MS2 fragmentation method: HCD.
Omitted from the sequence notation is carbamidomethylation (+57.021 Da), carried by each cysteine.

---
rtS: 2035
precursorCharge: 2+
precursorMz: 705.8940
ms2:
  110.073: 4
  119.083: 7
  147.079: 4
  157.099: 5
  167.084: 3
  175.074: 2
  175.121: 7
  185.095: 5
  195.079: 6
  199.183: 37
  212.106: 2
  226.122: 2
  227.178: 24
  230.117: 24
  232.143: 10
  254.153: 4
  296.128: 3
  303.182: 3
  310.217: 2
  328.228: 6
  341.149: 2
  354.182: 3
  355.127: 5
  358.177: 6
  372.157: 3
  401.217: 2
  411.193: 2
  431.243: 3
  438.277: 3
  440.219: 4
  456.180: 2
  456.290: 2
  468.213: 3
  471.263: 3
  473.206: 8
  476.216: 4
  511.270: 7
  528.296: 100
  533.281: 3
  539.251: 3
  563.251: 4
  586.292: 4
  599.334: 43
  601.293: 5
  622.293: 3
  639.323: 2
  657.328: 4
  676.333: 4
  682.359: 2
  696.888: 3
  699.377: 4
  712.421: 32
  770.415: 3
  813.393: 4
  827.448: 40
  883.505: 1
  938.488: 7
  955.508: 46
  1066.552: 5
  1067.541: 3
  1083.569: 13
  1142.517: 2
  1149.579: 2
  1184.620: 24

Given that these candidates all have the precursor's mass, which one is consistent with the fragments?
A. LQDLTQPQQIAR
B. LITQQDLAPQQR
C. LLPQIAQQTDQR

LITQQDLAPQQR, candidate B. Matched b and y ions stand at 4 for A, 15 for B and 4 for C.

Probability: 99%
Annotation: y1+ = 175.121, a2+ = 199.183, internal TQ-H2O = 212.106, internal PQ = 226.122, b2+ = 227.178, internal TQ = 230.117, y2+ = 303.182, b3-H2O+ = 310.217, b3+ = 328.228, internal PQQ = 354.182, internal TQQ = 358.177, internal QQD = 372.157, y3+ = 431.243, b4-H2O+ = 438.277, b4+ = 456.290, internal ITQQ = 471.263, internal TQQD = 473.206, y4-NH3+ = 511.270, y4+ = 528.296, y9-H2O++ = 533.281, y5+ = 599.334, precursor-H2O++ = 696.888, b6+ = 699.377, y6+ = 712.421, y7+ = 827.448, b8+ = 883.505, y8-NH3+ = 938.488, y8+ = 955.508, y9-NH3+ = 1066.552, y9+ = 1083.569, y10+ = 1184.620